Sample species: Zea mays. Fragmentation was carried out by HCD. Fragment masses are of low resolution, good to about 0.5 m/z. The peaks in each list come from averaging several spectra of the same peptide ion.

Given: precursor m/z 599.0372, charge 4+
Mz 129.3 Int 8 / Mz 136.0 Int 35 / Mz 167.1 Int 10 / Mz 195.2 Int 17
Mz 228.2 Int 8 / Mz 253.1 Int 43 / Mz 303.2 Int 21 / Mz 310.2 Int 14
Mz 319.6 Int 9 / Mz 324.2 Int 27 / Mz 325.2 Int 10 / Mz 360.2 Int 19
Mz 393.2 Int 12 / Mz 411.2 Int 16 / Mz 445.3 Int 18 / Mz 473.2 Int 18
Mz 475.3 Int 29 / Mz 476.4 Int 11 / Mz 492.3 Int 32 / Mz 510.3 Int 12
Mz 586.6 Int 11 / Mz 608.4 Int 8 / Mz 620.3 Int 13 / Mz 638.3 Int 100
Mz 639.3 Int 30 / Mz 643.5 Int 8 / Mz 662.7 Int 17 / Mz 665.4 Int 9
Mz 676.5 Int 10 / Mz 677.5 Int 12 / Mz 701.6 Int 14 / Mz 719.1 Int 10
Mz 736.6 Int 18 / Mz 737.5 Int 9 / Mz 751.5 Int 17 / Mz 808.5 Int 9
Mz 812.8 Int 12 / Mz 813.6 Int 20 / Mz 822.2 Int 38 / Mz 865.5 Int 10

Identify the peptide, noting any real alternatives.
DHASVQINIGHLDANGLYDGHF (99%)

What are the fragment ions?
303.2  y2
360.2  y3
475.3  y4
808.5  y7
253.1  b2
324.2  b3
411.2  b4
510.3  b5
865.5  b8
643.5  b12^2
736.6  b14^2
393.2  b4-H2O
492.3  b5-H2O
319.6  y5^2 or b6^2
620.3  b6-H2O or y5-H2O
638.3  y5 or b6
751.5  b7 or y6
822.2  b16^2 or y15^2
136.0  Imm-Y
476.4  y4 isotope

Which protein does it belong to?
Small ribosomal subunit protein eS21 (RPS21, Q41852), residues 28 to 49.

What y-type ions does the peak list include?
y2, y3, y4 and y7.

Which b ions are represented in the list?
b2, b3, b4, b5, b8, b12 and b14.